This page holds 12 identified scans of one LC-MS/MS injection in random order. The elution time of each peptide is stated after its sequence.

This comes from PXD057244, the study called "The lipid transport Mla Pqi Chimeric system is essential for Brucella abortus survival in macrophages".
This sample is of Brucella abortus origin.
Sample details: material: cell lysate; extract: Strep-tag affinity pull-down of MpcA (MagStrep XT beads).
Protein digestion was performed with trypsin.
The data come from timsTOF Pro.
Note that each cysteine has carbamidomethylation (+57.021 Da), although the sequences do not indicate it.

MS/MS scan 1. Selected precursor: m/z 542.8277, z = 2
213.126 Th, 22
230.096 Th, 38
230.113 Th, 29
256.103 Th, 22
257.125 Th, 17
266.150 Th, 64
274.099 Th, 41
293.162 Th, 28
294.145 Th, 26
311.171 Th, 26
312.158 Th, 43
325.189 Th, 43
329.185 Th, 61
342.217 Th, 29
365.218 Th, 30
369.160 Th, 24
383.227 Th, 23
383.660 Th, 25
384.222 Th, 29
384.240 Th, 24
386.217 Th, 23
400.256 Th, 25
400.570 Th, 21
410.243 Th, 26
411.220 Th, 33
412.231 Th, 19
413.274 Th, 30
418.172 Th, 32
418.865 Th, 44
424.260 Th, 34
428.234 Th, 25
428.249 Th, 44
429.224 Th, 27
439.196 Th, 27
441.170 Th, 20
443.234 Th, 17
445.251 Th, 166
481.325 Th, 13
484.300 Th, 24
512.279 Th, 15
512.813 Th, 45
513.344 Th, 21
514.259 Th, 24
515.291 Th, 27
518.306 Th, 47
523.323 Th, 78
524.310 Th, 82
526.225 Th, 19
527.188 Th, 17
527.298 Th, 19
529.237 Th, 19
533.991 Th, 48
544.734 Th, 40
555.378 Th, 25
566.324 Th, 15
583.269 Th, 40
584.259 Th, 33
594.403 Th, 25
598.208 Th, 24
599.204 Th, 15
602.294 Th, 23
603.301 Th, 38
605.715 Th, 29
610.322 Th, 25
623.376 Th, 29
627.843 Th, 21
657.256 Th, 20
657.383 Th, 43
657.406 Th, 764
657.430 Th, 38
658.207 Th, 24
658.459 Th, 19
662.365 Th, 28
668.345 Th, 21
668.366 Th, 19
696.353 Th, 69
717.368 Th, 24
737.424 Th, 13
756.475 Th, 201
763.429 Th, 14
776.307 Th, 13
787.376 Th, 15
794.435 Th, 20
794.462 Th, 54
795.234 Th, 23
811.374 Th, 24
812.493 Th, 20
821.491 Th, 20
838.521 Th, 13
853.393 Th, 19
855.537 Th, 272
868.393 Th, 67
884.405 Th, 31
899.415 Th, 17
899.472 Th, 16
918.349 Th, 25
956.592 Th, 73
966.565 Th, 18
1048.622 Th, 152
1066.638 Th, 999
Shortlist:
1) QTVVLVNGVR (prob. 99%)
Matched peaks: 230.113 is b2+, 311.171 is b3-H2O+, 312.158 is b3-NH3+, 329.185 is b3+, 384.222 is int. LVNG, 400.256 is a4+, 410.243 is b4-H2O+, 411.220 is b4-NH3+, 413.274 is int. TVVL, 428.249 is b4+, 445.251 is y4+, 523.323 is b5-H2O+, 524.310 is b5-NH3+, 527.298 is y5-NH3+, 623.376 is b6-NH3+, 657.406 is y6+, 737.424 is b7-NH3+, 756.475 is y7+, 794.435 is b8-NH3+, 838.521 is y8-NH3+, 855.537 is y8+, 956.592 is y9+
tR = 26.9 min

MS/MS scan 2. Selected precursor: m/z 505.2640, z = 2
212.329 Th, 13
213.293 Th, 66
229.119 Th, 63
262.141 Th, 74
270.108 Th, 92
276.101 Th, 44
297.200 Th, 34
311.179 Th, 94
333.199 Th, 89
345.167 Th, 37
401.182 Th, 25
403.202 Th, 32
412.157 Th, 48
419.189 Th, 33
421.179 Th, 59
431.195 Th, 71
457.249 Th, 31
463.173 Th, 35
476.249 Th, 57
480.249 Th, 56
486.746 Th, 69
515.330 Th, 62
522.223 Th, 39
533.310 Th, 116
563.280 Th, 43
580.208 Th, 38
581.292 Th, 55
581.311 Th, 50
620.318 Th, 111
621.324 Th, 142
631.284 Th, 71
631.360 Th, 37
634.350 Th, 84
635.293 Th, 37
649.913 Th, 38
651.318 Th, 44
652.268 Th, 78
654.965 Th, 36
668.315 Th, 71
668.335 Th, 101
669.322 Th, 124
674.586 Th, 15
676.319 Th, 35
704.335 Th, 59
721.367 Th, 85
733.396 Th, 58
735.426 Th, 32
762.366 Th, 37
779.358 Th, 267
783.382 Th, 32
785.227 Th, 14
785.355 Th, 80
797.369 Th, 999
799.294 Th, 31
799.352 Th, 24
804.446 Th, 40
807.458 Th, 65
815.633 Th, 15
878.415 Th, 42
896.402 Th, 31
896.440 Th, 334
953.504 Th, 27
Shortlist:
1) LVESTFADK (prob. 99%)
Matched peaks: 229.119 is int. VE, 262.141 is y2+, 480.249 is y4+, 563.280 is y5-H2O+, 581.292 is y5+, 668.335 is y6+, 779.358 is y7-H2O+, 797.369 is y7+, 896.440 is y8+
tR = 19.5 min

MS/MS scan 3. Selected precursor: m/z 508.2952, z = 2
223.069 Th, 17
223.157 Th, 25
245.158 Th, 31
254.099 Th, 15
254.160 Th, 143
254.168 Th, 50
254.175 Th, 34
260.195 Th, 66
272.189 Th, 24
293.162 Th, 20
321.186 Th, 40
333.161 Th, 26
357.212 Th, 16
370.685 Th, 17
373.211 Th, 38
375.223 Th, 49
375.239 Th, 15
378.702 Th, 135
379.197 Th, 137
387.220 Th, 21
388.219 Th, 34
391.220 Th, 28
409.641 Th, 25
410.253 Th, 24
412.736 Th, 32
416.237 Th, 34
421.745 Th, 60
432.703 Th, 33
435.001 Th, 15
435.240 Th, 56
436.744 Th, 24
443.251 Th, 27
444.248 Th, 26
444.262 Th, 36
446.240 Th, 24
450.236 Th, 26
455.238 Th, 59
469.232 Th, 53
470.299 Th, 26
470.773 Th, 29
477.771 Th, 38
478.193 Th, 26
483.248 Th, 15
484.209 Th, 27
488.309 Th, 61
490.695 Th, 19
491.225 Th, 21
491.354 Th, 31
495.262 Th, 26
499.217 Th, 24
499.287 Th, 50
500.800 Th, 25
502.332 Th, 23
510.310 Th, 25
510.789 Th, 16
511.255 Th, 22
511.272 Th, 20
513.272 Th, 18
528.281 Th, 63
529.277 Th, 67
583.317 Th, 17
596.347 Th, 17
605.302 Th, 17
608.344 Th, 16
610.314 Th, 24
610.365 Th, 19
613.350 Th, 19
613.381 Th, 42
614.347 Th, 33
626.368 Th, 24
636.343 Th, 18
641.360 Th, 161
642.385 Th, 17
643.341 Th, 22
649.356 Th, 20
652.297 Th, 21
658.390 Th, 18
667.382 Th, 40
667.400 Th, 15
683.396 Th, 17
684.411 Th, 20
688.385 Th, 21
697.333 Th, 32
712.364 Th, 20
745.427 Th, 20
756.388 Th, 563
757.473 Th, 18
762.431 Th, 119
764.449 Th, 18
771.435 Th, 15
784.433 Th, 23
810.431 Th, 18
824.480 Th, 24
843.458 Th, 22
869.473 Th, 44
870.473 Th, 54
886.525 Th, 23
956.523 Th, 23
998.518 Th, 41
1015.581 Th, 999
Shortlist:
1) RPHHIDLK (prob. 98%)
Matched peaks: 254.160 is b2+, 260.195 is y2+, 321.186 is b5++, 357.212 is y3-H2O+, 373.211 is b3-H2O+, 375.223 is y3+, 378.702 is b6++, 391.220 is b3+, 435.240 is b7++, 470.299 is y4-H2O+, 488.309 is y4+, 499.287 is p-H2O++, 511.255 is b4-NH3+, 528.281 is b4+, 608.344 is y5-NH3+, 641.360 is b5+, 756.388 is b6+, 762.431 is y6+, 869.473 is b7+, 1015.581 is p+
tR = 8.7 min

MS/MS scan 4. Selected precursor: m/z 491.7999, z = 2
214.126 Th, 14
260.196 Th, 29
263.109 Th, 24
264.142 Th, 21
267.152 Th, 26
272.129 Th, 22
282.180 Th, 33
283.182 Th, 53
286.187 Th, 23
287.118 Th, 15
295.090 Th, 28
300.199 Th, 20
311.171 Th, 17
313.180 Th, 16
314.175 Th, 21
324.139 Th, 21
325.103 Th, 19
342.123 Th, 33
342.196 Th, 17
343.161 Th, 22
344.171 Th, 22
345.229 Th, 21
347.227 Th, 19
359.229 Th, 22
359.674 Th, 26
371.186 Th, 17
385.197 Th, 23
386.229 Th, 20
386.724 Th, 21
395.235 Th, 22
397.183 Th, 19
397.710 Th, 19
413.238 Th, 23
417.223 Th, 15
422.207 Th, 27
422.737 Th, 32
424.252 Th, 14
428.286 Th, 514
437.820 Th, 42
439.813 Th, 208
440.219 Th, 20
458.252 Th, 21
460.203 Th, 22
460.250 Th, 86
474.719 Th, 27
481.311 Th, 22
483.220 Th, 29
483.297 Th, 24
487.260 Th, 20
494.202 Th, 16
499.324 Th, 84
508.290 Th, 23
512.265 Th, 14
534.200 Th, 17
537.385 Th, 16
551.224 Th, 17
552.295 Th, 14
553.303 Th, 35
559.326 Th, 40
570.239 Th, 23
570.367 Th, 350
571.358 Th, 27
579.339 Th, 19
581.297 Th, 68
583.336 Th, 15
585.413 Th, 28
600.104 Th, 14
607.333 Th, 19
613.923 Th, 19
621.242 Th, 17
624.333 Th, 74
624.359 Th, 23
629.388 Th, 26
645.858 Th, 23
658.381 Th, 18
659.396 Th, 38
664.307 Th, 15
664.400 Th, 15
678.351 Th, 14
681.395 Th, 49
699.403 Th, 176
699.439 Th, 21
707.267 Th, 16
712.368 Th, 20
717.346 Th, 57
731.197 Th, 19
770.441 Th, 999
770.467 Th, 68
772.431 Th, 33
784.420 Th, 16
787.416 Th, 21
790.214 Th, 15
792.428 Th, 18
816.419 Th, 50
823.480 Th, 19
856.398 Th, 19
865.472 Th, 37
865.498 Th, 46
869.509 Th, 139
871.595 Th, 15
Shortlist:
1) LVAEAAPALK (prob. 99%)
Matched peaks: 260.196 is y2+, 282.180 is int. PAL, 311.171 is int. AAPA, 343.161 is int. AEAA, 413.238 is b4+, 428.286 is y4+, 499.324 is y5+, 570.367 is y6+, 681.395 is y7-H2O+, 699.403 is y7+, 770.441 is y8+, 869.509 is y9+
Another precursor seems to contribute: RPYYHVVVADVR, 3+, precursor 491.94. Ions: 417.223 is b3+, 460.250 is y4+, 717.346 is b5+, 816.419 is b6+
tR = 23.6 min

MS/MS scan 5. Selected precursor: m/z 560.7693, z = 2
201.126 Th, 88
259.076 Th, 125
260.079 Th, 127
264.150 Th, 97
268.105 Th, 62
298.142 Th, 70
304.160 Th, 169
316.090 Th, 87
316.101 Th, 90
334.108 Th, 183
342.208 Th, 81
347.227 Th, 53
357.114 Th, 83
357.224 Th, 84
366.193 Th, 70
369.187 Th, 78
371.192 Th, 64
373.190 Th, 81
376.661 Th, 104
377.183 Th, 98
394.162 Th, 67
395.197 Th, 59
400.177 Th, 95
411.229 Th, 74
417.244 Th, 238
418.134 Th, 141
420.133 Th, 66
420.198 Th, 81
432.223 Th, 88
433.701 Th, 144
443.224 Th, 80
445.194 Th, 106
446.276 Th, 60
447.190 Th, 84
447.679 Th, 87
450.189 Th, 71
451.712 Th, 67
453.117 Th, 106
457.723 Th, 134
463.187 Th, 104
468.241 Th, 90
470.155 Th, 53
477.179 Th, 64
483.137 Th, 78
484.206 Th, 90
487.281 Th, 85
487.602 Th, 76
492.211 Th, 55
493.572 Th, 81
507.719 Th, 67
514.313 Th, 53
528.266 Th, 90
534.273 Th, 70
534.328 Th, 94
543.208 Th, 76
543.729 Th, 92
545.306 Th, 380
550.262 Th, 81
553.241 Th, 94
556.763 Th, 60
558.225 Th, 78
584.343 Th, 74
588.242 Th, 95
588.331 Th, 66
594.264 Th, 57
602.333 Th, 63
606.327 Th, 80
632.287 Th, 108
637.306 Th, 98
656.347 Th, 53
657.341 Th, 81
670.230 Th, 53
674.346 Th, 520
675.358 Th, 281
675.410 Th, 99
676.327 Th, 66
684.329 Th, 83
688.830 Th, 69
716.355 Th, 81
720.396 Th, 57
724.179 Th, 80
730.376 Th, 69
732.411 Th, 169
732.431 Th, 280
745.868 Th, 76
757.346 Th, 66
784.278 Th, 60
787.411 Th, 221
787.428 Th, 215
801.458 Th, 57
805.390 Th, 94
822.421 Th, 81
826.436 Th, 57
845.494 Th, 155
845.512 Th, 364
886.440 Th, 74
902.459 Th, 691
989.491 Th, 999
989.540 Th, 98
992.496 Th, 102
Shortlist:
1) MSDLEQLER (prob. 99%)
Matched peaks: 264.150 is y4-H2O++, 304.160 is y2+, 316.101 is b3-H2O+, 334.108 is b3+, 371.192 is int. LEQ, 417.244 is y3+, 443.224 is y7-NH3++, 445.194 is int. SDLE, 447.190 is b4+, 545.306 is y4+, 558.225 is b5-H2O+, 656.347 is y5-H2O+, 674.346 is y5+, 787.428 is y6+, 902.459 is y7+, 989.491 is y8+
tR = 25.6 min

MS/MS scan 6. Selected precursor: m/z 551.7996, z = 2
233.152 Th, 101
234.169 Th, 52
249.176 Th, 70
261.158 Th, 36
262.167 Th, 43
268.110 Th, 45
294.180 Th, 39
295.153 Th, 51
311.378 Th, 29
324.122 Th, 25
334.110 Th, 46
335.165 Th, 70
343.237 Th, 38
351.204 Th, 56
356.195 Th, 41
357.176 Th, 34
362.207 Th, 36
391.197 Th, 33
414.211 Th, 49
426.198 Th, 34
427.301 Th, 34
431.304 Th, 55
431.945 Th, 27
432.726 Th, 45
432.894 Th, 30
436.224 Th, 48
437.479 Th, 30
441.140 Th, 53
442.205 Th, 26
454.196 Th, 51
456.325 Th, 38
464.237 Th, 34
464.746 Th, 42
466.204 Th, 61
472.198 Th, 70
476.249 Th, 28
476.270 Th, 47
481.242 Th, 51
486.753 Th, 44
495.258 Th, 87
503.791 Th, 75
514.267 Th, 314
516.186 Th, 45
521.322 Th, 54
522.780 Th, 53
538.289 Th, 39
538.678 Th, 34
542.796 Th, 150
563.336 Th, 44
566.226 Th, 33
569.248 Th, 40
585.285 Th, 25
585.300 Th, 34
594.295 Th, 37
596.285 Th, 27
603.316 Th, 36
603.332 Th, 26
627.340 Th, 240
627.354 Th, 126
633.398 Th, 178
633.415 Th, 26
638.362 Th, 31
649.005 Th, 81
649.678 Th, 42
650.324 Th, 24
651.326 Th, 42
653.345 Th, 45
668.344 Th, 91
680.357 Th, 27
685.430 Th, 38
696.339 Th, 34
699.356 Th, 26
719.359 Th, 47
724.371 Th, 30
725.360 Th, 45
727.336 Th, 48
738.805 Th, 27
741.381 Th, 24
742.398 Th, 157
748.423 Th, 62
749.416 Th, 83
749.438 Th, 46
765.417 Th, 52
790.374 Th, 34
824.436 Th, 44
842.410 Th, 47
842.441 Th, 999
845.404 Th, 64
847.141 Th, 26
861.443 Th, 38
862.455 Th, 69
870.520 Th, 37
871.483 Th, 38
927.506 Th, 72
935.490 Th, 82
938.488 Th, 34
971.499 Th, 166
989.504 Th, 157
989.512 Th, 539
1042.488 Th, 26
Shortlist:
1) IFTNIYGFK (prob. 99%)
Matched peaks: 261.158 is b2+, 294.180 is y2+, 351.204 is y3+, 362.207 is b3+, 391.197 is int. NIY, 476.249 is b4+, 481.242 is int. IYGF, 486.753 is y8-NH3++, 495.258 is y8++, 514.267 is y4+, 542.796 is p-H2O++, 627.354 is y5+, 724.371 is y6-NH3+, 741.381 is y6+, 824.436 is y7-H2O+, 842.441 is y7+, 938.488 is b8-H2O+, 971.499 is y8-H2O+, 989.512 is y8+
tR = 38.4 min

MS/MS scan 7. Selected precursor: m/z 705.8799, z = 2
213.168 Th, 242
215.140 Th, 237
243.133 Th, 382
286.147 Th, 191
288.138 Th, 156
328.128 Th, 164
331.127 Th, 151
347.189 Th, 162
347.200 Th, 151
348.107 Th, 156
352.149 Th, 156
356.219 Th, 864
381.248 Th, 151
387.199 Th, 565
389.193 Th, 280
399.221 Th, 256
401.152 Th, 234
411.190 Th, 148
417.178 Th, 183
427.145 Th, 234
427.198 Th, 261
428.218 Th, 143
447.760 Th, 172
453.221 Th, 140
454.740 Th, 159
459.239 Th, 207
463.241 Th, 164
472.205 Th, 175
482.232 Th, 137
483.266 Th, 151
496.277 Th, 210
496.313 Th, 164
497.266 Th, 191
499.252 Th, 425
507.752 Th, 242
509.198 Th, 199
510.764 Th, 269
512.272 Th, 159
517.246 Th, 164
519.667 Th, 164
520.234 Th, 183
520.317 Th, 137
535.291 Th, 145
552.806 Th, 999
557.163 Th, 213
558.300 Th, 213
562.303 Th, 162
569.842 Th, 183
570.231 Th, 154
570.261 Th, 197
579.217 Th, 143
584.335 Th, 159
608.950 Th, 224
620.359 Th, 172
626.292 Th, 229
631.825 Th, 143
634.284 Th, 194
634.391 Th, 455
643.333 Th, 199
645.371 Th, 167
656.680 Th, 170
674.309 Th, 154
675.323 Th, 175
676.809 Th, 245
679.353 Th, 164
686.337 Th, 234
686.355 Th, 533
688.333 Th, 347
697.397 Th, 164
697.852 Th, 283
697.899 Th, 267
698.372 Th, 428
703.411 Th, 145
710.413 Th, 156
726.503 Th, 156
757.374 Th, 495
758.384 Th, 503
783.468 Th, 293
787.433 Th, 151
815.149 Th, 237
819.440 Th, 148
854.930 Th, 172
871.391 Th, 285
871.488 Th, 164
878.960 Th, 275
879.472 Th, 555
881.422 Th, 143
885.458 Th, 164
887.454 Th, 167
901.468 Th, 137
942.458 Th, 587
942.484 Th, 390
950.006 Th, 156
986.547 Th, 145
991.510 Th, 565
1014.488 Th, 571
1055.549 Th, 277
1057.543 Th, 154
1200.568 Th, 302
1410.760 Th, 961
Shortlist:
1) IELLGQAGIEPDR (prob. 99%)
Matched peaks: 215.140 is a2+, 243.133 is b2+, 356.219 is b3+, 387.199 is y3+, 686.355 is y6+, 757.374 is y7+, 885.458 is y8+, 942.458 is y9+, 1055.549 is y10+, 1410.760 is p+
tR = 37.3 min

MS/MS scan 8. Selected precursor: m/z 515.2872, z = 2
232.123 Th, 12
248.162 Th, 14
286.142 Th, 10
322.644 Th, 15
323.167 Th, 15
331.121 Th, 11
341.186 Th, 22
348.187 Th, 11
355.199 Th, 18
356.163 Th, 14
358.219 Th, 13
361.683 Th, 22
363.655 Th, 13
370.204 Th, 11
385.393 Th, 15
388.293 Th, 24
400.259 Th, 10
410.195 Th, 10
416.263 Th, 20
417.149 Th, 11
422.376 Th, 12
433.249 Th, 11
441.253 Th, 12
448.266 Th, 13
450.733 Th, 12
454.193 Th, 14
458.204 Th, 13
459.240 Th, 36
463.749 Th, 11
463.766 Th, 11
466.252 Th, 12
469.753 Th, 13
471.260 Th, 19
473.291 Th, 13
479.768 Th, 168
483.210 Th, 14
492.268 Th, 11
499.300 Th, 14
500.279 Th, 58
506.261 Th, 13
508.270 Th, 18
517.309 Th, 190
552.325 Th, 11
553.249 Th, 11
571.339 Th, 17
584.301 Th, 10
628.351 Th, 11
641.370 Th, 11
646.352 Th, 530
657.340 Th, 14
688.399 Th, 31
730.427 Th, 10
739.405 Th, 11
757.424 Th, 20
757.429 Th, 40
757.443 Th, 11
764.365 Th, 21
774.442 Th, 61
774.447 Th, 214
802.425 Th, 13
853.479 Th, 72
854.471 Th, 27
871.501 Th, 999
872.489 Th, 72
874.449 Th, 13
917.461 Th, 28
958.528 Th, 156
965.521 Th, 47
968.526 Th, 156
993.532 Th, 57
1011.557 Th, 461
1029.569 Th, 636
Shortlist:
1) ASPKETLQR (prob. 99%)
Matched peaks: 355.199 is b7-H2O++, 416.263 is y3+, 471.260 is y8-NH3++, 479.768 is y8++, 499.300 is y4-H2O+, 500.279 is y4-NH3+, 517.309 is y4+, 646.352 is y5+, 757.424 is y6-NH3+, 774.447 is y6+, 853.479 is y7-H2O+, 854.471 is y7-NH3+, 871.501 is y7+, 958.528 is y8+, 1029.569 is p+
tR = 9.1 min

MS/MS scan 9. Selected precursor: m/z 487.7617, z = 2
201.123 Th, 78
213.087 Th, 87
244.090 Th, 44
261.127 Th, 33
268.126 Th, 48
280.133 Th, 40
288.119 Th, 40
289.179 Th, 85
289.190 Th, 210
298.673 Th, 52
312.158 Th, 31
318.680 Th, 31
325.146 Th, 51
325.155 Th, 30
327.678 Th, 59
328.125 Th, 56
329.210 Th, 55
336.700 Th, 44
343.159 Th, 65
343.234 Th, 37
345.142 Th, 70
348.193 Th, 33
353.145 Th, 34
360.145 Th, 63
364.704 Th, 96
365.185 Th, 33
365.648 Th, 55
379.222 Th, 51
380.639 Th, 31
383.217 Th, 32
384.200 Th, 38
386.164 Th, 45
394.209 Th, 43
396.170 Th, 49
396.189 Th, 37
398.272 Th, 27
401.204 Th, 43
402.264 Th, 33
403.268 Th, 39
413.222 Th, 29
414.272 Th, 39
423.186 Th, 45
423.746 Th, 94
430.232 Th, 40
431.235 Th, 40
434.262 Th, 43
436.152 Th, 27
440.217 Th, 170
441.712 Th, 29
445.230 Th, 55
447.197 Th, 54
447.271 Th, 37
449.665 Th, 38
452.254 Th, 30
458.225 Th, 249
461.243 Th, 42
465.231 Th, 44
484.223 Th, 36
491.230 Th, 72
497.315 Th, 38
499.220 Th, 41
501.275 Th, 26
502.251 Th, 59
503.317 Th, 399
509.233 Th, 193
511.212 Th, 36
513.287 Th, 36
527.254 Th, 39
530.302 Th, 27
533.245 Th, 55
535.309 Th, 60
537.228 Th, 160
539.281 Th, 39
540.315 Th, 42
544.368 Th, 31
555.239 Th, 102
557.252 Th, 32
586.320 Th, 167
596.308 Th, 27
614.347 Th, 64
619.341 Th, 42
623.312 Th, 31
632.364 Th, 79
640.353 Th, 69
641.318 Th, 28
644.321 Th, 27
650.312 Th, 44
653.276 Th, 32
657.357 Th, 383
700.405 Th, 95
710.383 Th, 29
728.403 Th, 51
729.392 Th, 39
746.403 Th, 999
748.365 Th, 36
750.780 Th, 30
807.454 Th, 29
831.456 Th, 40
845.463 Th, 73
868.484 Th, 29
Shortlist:
1) EVGGETLKAA (prob. 99%)
Matched peaks: 201.123 is a2+, 244.090 is int. GGE, 268.126 is b3-H2O+, 288.119 is int. GET, 289.190 is y3+, 325.155 is b4-H2O+, 343.159 is b4+, 343.234 is int. TLK, 345.142 is int. GGET, 364.704 is y8-H2O++, 401.204 is int. GETL, 402.264 is y4+, 414.272 is int. TLKA, 503.317 is y5+, 555.239 is b6-H2O+, 614.347 is y6-H2O+, 632.364 is y6+, 728.403 is y8-H2O+, 729.392 is y8-NH3+, 746.403 is y8+, 845.463 is y9+
tR = 16.0 min

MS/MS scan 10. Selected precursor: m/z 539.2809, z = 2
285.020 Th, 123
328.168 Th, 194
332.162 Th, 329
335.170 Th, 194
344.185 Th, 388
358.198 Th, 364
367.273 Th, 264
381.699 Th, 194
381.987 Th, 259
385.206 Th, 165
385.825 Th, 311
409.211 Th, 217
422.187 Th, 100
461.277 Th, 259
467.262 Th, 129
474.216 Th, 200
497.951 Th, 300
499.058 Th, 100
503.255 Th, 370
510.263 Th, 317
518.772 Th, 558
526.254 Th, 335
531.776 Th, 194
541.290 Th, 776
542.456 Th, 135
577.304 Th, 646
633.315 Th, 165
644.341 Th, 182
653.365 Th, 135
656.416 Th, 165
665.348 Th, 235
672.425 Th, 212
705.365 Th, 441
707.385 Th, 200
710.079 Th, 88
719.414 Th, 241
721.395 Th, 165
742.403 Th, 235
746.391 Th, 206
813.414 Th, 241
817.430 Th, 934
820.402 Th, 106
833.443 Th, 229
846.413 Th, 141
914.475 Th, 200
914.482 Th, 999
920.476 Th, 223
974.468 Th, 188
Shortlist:
1) YPAILEDEK (prob. 95%)
Matched peaks: 332.162 is b3+, 409.211 is y7++, 633.315 is y5+, 746.391 is y6+, 817.430 is y7+, 914.482 is y8+
tR = 28.0 min

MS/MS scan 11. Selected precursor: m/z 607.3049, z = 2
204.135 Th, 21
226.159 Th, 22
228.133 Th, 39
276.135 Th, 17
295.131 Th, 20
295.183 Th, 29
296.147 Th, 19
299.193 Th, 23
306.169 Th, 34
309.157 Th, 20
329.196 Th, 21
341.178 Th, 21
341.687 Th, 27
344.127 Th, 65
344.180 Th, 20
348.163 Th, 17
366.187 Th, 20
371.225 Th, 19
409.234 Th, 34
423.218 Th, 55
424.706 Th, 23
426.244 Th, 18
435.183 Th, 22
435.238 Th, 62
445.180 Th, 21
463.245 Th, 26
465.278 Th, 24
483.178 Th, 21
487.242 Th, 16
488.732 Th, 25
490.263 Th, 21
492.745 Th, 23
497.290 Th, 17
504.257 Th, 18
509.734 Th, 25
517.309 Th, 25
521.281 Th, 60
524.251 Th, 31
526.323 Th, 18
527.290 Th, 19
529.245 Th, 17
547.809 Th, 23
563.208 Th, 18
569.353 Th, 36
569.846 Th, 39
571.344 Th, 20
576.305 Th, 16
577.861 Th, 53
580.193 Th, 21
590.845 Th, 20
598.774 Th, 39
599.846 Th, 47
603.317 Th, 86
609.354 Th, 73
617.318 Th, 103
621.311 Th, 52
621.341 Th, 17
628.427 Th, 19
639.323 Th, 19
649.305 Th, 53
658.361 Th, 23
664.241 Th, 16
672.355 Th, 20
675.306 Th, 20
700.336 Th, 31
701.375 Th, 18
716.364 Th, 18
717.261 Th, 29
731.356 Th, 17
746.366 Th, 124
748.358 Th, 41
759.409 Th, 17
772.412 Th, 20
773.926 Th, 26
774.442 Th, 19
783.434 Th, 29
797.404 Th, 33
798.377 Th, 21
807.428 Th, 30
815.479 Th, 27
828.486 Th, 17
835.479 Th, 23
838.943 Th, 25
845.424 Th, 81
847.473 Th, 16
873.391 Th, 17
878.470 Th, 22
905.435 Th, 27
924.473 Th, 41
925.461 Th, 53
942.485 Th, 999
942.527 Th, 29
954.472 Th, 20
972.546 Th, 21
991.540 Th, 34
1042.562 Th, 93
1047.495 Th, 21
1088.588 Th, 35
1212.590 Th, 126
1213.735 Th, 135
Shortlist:
1) GDVPVEHWFK (prob. 99%)
Matched peaks: 423.218 is y6++, 521.281 is y8++, 617.318 is y4+, 649.305 is int. PVEHW, 746.366 is y5+, 845.424 is y6+, 924.473 is y7-H2O+, 925.461 is y7-NH3+, 942.485 is y7+
tR = 33.4 min

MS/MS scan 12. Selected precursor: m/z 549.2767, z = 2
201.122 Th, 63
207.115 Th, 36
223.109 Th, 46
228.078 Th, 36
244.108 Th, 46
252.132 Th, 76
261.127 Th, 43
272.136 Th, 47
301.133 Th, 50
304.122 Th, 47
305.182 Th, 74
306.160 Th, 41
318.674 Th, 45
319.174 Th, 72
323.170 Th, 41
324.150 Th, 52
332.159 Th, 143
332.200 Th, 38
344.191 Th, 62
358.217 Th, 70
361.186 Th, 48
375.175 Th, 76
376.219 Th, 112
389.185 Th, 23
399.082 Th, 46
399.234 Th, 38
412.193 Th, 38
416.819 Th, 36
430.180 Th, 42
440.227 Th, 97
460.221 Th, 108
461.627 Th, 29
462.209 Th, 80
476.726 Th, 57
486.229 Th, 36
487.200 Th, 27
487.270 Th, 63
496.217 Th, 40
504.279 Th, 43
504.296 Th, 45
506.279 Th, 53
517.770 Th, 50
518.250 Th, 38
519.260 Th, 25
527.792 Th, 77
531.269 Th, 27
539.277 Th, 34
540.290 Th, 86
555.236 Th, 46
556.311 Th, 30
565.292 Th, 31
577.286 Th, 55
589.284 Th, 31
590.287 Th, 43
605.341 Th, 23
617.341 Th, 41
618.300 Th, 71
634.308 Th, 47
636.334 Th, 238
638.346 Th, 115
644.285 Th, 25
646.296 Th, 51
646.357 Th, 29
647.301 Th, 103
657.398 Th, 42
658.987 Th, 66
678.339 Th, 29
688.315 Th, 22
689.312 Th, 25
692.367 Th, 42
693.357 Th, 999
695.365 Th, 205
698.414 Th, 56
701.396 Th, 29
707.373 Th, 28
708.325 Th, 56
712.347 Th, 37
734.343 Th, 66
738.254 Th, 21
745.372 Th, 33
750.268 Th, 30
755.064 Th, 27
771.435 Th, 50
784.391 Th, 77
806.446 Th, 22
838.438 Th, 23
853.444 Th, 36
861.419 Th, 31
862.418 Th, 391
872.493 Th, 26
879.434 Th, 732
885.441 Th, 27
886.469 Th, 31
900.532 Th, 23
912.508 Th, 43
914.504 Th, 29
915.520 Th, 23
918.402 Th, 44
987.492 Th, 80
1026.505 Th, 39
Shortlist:
1) AFWGPYAASK (prob. 99%)
Matched peaks: 244.108 is int. WG, 305.182 is y3+, 318.674 is y6++, 332.159 is int. PYA, 376.219 is y4+, 440.227 is y8++, 462.209 is b4+, 539.277 is y5+, 636.334 is y6+, 693.357 is y7+, 861.419 is y8-H2O+, 862.418 is y8-NH3+, 879.434 is y8+, 1026.505 is y9+
tR = 33.0 min